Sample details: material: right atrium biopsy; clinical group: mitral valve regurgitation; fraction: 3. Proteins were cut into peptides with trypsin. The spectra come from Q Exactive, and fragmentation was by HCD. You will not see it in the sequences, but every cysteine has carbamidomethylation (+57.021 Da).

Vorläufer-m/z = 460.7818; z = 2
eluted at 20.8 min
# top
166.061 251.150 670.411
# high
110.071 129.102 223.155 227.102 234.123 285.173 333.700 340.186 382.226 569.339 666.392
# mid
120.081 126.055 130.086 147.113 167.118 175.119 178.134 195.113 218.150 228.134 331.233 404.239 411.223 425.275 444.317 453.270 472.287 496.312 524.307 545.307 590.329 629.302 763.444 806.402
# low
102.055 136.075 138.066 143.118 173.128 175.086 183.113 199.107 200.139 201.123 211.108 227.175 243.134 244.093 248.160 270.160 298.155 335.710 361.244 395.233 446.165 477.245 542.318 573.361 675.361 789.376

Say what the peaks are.
147.113 y1 +K; 218.150 y2 +A; 331.233 y3 +L; 444.317 y4 +L; 573.361 y5 +E; 670.411 y6 +P; 335.710 y6++; 404.239 y7++ +H; 251.150 b2 +IH; 477.245 b4 +PE; 590.329 b5 +L; 129.102 y1-H2O; 130.086 y1-NH3; 200.139 y2-H2O; 201.123 y2-NH3; 395.233 y7-H2O++; 223.155 a2; 340.186 internal-PEL; 453.270 internal-PELL; 524.307 internal-PELLA; 102.055 imm E; 110.071 imm H

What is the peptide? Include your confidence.
  IHPELLAK	0.99

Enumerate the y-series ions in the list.
y1, y2, y3, y4, y5, y6 and y7.

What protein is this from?
Core histone macro-H2A.2 (MACROH2A2, Q9P0M6), residues 109 to 116 (shared; other genes: 1).

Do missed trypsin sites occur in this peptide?
No.

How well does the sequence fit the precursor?
Referenced to the computed m/z of 460.7818, the error is -0.1 ppm.